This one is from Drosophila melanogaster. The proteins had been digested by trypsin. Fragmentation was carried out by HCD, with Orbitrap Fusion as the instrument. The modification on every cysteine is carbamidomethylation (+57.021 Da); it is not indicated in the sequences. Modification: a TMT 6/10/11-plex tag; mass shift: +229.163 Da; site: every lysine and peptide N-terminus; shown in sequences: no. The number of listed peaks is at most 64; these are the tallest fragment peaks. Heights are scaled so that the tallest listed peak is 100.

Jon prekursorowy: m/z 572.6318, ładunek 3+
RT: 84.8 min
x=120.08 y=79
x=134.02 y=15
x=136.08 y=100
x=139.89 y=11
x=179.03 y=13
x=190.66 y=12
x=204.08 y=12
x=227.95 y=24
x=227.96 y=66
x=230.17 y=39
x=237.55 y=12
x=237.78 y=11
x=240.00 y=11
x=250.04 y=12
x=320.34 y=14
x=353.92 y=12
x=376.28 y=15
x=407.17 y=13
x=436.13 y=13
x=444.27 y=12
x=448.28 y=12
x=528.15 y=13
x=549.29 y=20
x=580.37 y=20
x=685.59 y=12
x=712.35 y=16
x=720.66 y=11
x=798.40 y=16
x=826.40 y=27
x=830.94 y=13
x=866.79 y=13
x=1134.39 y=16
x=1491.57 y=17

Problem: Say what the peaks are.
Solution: 136.08 is imm. Y, 120.08 is imm. F, 230.17 is cleaved tag, 826.40 is b5, 549.29 is b3, 580.37 is y3, 798.40 is a5, 712.35 is b4, 376.28 is y1

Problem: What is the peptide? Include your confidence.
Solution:
1. DFGYNYFGFK | 0.99

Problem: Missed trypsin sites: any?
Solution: Zero.

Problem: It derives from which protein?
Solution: Ribonucleoside-diphosphate reductase large subunit (RnrL, P48591), residues 151 to 160.

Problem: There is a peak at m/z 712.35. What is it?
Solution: You are looking at b4 at m/z 712.35, which corresponds to the first 4 residues (DFGY), charge 1+.